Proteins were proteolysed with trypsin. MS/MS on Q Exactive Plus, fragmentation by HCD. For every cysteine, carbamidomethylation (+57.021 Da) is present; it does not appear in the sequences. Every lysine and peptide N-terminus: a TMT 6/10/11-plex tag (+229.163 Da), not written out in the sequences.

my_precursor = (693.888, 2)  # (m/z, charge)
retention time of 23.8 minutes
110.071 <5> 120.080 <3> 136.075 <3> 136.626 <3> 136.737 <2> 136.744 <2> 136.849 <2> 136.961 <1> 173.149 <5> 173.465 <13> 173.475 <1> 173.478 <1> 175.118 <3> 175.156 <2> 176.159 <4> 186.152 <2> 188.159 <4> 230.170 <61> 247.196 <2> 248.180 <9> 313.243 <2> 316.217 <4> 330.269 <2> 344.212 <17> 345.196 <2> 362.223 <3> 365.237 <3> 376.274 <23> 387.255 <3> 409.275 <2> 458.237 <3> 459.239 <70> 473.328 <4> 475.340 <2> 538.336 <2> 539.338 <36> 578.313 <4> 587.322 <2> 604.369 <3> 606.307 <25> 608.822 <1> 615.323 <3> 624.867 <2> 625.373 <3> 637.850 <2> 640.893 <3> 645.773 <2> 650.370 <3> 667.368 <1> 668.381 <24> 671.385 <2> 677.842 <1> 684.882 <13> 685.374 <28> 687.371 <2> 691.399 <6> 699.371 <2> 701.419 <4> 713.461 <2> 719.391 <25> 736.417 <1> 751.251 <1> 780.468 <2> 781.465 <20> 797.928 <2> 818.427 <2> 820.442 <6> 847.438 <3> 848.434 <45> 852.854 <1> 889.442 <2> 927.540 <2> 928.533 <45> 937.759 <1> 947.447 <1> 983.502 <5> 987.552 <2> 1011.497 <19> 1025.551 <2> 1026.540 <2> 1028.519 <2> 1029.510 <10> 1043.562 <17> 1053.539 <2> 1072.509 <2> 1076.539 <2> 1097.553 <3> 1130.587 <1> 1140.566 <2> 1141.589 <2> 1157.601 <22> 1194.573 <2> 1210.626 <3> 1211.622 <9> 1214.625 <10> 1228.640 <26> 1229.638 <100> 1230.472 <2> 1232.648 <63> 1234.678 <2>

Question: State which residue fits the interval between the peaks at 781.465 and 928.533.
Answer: The separation is 147.068, consistent with phenylalanine (F) at residue mass 147.068.

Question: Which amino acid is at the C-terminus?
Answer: Residue: lysine (K).

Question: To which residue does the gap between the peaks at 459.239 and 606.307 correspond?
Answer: Between the peaks lies a gap of 147.068, matching phenylalanine (F), for which the residue mass is 147.068.

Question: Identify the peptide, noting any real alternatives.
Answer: NDFLEYK
Confidence: 99%

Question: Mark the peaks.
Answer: F immonium at 120.080; Y immonium at 136.075; whole tag at 230.170; a1 at 316.217; b1 at 344.212; y1 at 376.274; b2 at 459.239; y2 at 539.338; a3 at 578.313; b3 at 606.307; y3-H2O at 650.370; y3 at 668.381; precursor-H2O 2+ at 684.882; precursor-NH3 2+ at 685.374; a4 at 691.399; b4 at 719.391; y4 at 781.465; a5 at 820.442; b5 at 848.434; y5 at 928.533; a6 at 983.502; b6 at 1011.497; y6-H2O at 1025.551; y6-NH3 at 1026.540; y6 at 1043.562

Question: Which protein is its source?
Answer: tRNA ligase (CTHT_0034810, G0S6G2, Chaetomium thermophilum), residues 390 to 396.

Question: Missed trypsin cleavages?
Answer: Zero.

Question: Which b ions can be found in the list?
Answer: b1, b2, b3, b4, b5 and b6.

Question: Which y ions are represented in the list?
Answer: y1, y2, y3, y4, y5 and y6.